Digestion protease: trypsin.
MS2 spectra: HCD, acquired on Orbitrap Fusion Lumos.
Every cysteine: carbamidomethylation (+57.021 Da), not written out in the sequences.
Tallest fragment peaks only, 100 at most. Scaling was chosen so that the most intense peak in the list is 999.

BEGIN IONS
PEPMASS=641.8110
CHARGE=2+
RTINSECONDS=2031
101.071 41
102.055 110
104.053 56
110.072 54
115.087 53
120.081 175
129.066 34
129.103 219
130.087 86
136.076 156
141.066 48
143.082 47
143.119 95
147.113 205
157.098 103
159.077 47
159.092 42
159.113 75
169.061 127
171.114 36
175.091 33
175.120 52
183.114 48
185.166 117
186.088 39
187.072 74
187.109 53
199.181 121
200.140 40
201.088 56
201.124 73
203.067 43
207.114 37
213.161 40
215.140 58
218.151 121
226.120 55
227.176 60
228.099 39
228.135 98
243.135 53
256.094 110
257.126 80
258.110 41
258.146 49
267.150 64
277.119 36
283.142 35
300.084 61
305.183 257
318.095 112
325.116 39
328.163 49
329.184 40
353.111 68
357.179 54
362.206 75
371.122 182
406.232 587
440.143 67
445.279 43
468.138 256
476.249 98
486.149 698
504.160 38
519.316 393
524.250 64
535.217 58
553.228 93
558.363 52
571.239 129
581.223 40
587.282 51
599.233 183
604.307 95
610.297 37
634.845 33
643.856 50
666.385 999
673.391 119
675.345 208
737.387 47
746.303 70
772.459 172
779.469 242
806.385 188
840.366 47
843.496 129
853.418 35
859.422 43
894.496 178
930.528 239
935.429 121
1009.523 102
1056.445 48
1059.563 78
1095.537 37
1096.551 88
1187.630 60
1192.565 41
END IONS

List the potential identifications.
EGSDDIFITSAK - secure, 99%

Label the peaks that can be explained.
a1 (102.055) | immonium F (120.081) | y1-H2O (129.103) | y1-NH3 (130.087) | y1 (147.113) | a2 (159.077) | b2-H2O (169.061) | b2 (187.072) | y2-H2O (200.140) | y2-NH3 (201.124) | int(SD) (203.067) | int(IT) (215.140) | y2 (218.151) | b3-H2O (256.094) | int(SDD-H2O) (300.084) | y3 (305.183) | int(SDD) (318.095) | b4-H2O (371.122) | y4 (406.232) | b5-H2O (486.149) | b5 (504.160) | y5 (519.316) | b6-H2O (599.233) | y6 (666.385) | b7-H2O (746.303) | y7 (779.469) | y8 (894.496) | y9 (1009.523) | y10 (1096.551)
Another precursor seems to contribute: AANAGGVSVSGLEMAQNSQK [z=3] - b2 (143.082) | b3 (257.126) | b4 (328.163) | y3 (362.206) | y4 (476.249) | y5 (604.307) | y6 (675.345) | y7 (806.385) | y8 (935.429) | y11 (1192.565)